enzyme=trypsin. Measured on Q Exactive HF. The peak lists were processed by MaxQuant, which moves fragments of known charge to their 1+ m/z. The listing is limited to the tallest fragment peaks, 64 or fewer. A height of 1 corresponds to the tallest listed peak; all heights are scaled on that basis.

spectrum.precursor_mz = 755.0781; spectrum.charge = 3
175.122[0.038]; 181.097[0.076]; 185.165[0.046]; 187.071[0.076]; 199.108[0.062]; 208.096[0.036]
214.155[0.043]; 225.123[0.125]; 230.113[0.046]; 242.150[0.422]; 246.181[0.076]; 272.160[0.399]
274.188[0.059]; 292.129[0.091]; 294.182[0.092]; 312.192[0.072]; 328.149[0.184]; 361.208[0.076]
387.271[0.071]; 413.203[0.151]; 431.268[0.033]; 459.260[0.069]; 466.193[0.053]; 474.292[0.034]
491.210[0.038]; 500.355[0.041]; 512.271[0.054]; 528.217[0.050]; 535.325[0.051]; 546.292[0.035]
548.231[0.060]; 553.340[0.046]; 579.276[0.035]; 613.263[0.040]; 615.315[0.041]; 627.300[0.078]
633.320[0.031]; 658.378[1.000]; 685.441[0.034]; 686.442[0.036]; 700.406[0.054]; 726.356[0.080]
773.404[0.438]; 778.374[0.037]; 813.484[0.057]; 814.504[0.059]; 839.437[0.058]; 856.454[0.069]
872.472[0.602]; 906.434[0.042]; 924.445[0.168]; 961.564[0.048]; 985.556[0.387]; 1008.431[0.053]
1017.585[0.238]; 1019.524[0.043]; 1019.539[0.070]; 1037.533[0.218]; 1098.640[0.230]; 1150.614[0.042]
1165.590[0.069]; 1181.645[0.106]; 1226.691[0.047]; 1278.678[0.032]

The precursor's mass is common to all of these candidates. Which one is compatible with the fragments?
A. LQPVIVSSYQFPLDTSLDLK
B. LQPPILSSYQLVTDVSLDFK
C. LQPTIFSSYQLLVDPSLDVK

It's C: LQPTIFSSYQLLVDPSLDVK.

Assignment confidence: high, 99%
Peak labels: y6 = 658.378 | y8 = 872.472 | y7 = 773.404 | b2 = 242.150 | y5-H2O 2+ = 272.160 | y9 = 985.556 | y10 = 1098.640 | b9 = 1037.533 | internal-DPSL = 413.203 | b2-NH3 = 225.123 | internal-PTI-H2O = 294.182 | internal-YQ = 292.129 | y3 = 361.208 | y2 = 246.181 | internal-PT-H2O = 181.097 | internal-PTI = 312.192 | internal-PTIF = 459.260 | b8-H2O = 856.454 | b10 = 1165.590 | internal-PT = 199.108 | internal-PSLDV = 512.271 | b6 = 700.406 | internal-SSYQ = 466.193 | b5-H2O = 535.325 | y11 = 1226.691 | b5 = 553.340 | a2 = 214.155 | b9-H2O = 1019.524 | internal-PTIFS = 546.292 | y4 = 474.292 | b11 = 1278.678